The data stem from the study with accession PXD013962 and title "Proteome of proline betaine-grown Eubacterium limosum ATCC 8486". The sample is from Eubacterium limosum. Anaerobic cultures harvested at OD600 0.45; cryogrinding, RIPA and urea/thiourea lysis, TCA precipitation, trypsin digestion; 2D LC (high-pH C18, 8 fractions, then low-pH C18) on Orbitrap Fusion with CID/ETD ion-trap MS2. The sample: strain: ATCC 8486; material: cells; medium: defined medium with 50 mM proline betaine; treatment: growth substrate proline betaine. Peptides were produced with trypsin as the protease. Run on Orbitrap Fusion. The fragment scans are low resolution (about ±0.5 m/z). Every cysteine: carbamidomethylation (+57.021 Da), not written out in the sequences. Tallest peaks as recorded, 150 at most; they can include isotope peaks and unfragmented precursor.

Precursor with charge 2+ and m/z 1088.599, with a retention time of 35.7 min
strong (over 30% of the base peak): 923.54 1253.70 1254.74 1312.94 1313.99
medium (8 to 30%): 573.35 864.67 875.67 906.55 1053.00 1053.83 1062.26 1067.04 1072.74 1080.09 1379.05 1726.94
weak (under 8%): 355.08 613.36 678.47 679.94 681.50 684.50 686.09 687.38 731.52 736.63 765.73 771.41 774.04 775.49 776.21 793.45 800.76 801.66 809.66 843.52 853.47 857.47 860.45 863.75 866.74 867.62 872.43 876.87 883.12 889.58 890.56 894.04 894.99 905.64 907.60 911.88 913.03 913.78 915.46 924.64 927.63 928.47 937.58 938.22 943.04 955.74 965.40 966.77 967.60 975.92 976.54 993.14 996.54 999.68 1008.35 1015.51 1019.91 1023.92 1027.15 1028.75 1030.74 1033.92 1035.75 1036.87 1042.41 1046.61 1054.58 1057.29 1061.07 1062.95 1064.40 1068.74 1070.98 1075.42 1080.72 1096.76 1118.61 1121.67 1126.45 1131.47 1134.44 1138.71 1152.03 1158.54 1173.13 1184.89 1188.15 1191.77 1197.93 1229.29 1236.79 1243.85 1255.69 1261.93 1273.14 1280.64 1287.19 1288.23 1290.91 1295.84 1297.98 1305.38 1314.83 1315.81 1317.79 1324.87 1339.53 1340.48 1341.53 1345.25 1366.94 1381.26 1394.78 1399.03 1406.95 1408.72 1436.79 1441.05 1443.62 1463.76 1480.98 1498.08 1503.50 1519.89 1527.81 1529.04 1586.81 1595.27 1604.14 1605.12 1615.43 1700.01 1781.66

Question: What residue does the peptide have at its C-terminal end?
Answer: R, that is, arginine.

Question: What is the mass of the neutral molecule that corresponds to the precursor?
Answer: In daltons, 2175.183, from (m/z − 1.00728) × 2.

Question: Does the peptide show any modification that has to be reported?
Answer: None to report.

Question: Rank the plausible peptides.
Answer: ILQLNNNIPQLNDILNNGR
Certainty: 0.99

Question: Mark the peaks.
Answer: 573.35 [y5], 678.47 [b6-18], 793.45 [b7-17], 905.64 [b8-18], 906.55 [b8-17], 907.60 [b8-17 iso1], 915.46 [y8], 923.54 [b8], 924.64 [b8 iso1], 1138.71 [y10-18], 1253.70 [y11], 1254.74 [y11 iso1], 1700.01 [b15-17]

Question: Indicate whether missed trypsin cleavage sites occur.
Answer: The peptide contains none.

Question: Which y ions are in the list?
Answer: y5, y8 and y11.

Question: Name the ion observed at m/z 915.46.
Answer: At m/z 915.46 the ion is y8, which denotes the last 8 residues (NDILNNGR), charge 1+.

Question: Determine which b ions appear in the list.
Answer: b8.